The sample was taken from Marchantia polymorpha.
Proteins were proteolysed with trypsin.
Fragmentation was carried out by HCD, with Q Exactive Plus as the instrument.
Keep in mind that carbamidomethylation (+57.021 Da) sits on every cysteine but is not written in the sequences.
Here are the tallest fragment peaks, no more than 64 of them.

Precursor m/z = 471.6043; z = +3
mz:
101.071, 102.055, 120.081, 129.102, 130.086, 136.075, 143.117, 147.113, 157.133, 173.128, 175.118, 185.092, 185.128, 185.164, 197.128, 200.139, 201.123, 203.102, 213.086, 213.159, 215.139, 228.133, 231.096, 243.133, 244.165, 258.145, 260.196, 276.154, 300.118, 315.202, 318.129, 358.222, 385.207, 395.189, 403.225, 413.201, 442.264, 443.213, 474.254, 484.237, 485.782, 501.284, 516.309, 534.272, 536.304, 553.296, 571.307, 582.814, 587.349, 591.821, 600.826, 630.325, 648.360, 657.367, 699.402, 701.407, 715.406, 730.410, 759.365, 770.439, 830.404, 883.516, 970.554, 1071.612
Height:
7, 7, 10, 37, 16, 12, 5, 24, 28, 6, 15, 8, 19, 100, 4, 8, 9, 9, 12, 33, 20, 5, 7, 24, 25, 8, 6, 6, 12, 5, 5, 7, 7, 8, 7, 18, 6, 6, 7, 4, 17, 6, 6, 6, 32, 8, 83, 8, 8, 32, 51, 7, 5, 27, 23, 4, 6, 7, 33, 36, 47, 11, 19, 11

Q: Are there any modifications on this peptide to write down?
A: No.

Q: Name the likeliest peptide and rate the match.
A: VLETSLAKPPTEK
Estimated confidence: very high, 99%
Next best: none

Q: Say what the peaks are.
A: 102.06: imm. E, 129.10: y1-H2O, 130.09: y1-NH3, 147.11: y1, 173.13: int(SL-CO), 185.16: a2, 200.14: int(AK), 201.12: int(SL), 203.10: int(ET-CO), 213.09: int(ET-H2O), 213.16: b2, 215.14: int(LE-CO), 231.10: int(ET), 243.13: int(LE), 258.15: y2-H2O, 276.15: y2, 300.12: int(ETS-H2O), 318.13: int(ETS), 442.26: y8^2, 474.25: y4, 485.78: y9^2, 536.30: y10^2, 553.30: y5-H2O, 571.31: y5, 591.82: y11-H2O^2, 600.83: y11^2, 648.36: y12-H2O^2, 657.37: y12^2, 699.40: y6, 770.44: y7, 883.52: y8, 970.55: y9
Apparently also in the isolation window: IAEEWAPK (2+, m/z 472.25): 185.13: b2, 244.17: y2, 315.20: y3, 443.21: b4, 501.28: y4, 630.33: y5, 759.37: y6, 830.40: y7